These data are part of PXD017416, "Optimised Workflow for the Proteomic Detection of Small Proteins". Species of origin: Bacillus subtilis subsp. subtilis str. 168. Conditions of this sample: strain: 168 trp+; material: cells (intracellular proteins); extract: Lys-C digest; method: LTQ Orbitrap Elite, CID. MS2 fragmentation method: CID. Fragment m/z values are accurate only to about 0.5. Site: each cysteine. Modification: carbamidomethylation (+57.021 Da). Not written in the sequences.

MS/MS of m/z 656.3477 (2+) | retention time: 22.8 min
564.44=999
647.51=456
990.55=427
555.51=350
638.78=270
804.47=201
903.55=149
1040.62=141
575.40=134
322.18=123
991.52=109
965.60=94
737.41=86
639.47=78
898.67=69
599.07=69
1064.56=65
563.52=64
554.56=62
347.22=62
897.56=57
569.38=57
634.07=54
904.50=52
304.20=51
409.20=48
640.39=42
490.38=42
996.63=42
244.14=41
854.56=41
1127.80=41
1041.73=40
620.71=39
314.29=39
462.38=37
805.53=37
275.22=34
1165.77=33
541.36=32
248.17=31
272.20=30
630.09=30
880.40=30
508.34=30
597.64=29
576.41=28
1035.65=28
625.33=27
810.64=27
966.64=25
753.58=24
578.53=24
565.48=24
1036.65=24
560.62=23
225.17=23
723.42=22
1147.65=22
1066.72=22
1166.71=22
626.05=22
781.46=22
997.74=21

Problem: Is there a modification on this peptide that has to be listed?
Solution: No, none to report.

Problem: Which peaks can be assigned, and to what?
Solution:
248.17,y2 +TK
347.22,y3 +V
462.38,y4 +D
575.40,y5 +L
804.47,y7 +ND
903.55,y8 +V
990.55,y9 +S
564.44,y10++ +H
322.18,b3 +ALH
409.20,b4 +S
508.34,b5 +V
737.41,b7 +ND
965.60,b9 +LD
1064.56,b10 +V
1165.77,b11 +T
555.51,y10-H2O++
304.20,b3-H2O
490.38,b5-H2O
1147.65,b11-H2O
647.51,precursor-H2O++
576.41,y5 isotope
805.53,y7 isotope
904.50,y8 isotope
966.64,b9 isotope
991.52,y9 isotope
1166.71,b11 isotope

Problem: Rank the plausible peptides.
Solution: ALHSVNDLDVTK [near certain, 99%]

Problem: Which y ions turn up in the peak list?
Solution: y2, y3, y4, y5, y7, y8, y9 and y10.

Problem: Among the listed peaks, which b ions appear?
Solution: b3, b4, b5, b7, b9, b10 and b11.

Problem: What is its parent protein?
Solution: Flagellin (hag, P02968), residues 190 to 201.

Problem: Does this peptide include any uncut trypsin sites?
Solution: None.